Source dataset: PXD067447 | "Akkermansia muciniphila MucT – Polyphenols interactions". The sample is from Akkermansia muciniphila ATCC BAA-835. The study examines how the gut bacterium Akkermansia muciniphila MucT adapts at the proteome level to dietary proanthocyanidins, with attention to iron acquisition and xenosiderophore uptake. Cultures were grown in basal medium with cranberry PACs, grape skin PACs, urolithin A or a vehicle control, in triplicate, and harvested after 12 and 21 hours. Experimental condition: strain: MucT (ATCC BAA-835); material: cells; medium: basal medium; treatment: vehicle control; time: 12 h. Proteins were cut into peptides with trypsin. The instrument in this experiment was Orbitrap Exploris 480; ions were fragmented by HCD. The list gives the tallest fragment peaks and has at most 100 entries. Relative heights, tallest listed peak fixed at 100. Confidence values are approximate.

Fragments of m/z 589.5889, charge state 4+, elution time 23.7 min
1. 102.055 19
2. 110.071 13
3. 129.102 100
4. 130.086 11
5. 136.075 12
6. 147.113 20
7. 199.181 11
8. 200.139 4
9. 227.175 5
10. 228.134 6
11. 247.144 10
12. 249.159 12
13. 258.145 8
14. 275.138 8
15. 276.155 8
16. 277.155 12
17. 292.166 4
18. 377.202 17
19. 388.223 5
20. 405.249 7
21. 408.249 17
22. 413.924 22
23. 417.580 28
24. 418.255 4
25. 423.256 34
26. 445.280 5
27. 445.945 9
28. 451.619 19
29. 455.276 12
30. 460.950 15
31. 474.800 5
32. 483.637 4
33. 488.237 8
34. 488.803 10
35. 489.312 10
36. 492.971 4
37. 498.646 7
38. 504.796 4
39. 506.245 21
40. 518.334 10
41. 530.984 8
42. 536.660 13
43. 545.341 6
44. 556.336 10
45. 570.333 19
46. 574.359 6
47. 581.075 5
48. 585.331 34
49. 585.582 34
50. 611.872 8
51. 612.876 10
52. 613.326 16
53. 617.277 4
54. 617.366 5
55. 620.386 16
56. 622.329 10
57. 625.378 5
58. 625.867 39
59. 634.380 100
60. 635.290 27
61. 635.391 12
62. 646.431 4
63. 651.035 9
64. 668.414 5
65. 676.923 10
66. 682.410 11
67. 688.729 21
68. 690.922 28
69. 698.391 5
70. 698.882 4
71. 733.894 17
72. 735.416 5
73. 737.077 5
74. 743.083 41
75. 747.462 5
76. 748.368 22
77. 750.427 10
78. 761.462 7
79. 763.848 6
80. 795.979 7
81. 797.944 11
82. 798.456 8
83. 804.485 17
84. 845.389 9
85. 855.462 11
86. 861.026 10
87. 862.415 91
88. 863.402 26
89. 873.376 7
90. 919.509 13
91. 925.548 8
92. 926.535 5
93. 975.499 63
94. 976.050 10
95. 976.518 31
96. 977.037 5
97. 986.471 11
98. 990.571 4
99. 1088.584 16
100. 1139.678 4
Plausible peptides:
#1 KYLLKDKAGIHIINLEETEK [0.99]
Formula: C107H179N27O32; Calculated mass: 2354.3209 Da; Precursor mass error: +2.4 ppm; Cleavages seen: 17 of 19; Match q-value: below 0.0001; Protein match: Small ribosomal subunit protein uS2 (rpsB, B2UPX6); Stretches of unproven order: A8-I10
Peak identities:
- 102.055: immonium E
- 110.071: immonium H
- 129.102: y1-H2O
- 130.086: y1-NH3
- 136.075: immonium Y
- 147.113: y1
- 199.181: LL-CO internal
- 200.139: KA internal
- 227.175: LL internal
- 228.134: IN internal
- 249.159: YL-CO internal
- 258.145: y2-H2O
- 275.138: b2-NH3
- 276.155: y2
- 277.155: YL internal
- 292.166: b2
- 377.202: y3
- 388.223: b3-NH3
- 405.249: b3
- 423.256: b11+++
- 445.280: b7++
- 460.950: b12+++
- 488.237: y4-H2O
- 498.646: b13+++
- 506.245: y4
- 518.334: b4
- 536.660: b14+++
- 574.359: b15+++
- 585.331: p-NH3++++
- 585.582: p-NH3++++ iso1
- 613.326: y10++
- 617.277: y5-H2O
- 617.366: b16+++
- 625.378: b11-H2O++
- 625.867: b11-NH3++
- 634.380: b11++
- 635.290: y5
- 646.431: b5
- 651.035: y17+++
- 682.410: b12-NH3++
- 688.729: y18+++
- 690.922: b12++
- 733.894: y13++
- 737.077: b19+++
- 743.083: y19+++
- 747.462: b13++
- 748.368: y6
- 761.462: b6
- 795.979: b14-NH3++
- 797.944: y14++
- 804.485: b14++
- 845.389: y7-NH3
- 855.462: y15++
- 861.026: b15++
- 862.415: y7
- 919.509: y16++
- 925.548: b16++
- 975.499: y8
- 976.050: y17++
- 1088.584: y9